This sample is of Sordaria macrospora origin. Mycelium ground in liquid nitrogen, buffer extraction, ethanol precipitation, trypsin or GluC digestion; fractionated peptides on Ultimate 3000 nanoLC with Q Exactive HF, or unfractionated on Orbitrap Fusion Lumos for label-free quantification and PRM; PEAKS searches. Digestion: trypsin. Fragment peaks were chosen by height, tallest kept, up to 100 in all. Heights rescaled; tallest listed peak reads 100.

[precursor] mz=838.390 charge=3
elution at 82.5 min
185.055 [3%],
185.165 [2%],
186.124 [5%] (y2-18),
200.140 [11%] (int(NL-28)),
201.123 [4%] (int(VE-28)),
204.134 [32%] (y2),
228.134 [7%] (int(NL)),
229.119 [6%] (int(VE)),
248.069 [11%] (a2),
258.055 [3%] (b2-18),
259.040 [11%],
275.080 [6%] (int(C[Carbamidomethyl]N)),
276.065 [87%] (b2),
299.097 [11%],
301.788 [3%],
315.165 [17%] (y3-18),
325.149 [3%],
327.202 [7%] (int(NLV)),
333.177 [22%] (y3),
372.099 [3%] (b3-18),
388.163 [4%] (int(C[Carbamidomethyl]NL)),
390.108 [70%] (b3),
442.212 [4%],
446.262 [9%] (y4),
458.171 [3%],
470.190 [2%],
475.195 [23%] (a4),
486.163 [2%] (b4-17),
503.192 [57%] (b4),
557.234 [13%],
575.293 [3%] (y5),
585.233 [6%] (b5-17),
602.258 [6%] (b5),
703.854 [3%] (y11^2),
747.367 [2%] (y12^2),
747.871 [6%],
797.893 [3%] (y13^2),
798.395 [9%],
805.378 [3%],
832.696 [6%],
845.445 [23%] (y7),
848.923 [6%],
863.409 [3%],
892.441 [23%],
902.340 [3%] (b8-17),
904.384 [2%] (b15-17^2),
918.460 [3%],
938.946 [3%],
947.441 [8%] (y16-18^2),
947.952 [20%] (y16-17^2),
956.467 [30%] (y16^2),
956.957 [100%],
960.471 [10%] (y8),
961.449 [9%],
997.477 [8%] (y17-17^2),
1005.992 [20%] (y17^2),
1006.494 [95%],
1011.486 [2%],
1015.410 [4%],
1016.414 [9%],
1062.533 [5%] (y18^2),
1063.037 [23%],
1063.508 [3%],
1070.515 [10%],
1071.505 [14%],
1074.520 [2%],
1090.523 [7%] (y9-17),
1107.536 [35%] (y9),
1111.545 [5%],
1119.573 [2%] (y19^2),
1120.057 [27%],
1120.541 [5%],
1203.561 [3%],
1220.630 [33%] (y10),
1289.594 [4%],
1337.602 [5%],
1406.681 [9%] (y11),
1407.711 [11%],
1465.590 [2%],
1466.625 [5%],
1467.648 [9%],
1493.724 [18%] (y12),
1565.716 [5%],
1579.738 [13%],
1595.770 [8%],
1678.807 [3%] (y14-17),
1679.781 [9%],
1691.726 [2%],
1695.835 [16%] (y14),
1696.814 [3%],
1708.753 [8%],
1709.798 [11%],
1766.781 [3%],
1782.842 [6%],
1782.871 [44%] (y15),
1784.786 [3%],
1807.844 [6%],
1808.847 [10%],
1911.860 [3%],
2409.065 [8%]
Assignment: DC[Carbamidomethyl]NLVESTTSWLFDRNEIEGK (near certain, 99%)
Intensity explained: 56% | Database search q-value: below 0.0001 | Protein match: Curved DNA-binding protein (SMACR_01860, A0A8S8ZYR5) | Location: 203-223 | Protein's organism: Sordaria macrospora | Observed mass: 2512.148 Da | Termini: one end was not made by the enzyme